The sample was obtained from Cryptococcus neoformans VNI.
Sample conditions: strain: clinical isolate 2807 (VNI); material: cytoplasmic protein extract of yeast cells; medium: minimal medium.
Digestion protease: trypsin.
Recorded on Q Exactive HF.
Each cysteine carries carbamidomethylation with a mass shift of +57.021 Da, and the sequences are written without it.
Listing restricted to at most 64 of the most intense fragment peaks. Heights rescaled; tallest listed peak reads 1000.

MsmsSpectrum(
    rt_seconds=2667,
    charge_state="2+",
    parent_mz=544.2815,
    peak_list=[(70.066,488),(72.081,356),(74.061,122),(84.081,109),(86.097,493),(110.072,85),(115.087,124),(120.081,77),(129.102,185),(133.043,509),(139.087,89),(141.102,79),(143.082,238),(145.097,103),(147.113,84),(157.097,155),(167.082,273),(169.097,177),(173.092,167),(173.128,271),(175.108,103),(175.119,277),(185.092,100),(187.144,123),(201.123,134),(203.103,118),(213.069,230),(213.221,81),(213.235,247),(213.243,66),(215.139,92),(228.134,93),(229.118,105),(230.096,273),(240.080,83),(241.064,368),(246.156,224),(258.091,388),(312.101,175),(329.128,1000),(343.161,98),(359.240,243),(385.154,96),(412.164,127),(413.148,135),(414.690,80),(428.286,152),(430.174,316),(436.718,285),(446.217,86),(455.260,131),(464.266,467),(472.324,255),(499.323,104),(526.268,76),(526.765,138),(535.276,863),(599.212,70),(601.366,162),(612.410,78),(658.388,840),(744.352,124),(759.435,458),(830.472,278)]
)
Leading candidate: CPATGEILAR [confident, 99%]
PTMs: only the fixed ones; Chemical formula: C45H78N14O15S; Monoisotopic mass: 1086.5492 Da; Precursor error: -0.7 ppm; Explained intensity: 60%; Bonds covered: 9 of 9; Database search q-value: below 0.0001; Measured neutral mass: 1086.548 Da
Ion assignments: imm. P = 70.066; imm. T = 74.061; imm. L/I = 86.097; a1+ = 133.043; int. PA-CO = 141.102; int. AT-CO = 145.097; int. PA = 169.097; int. AT = 173.092; y1+ = 175.119; a2+ = 230.096; b2-H2O+ = 240.080; y2+ = 246.156; b2+ = 258.091; b3+ = 329.128; y3+ = 359.240; b4-H2O+ = 412.164; b4+ = 430.174; y9-H2O++ = 455.260; y9++ = 464.266; y4+ = 472.324; precursor-H2O++ = 535.276; y5+ = 601.366; y6+ = 658.388; y7+ = 759.435; y8+ = 830.472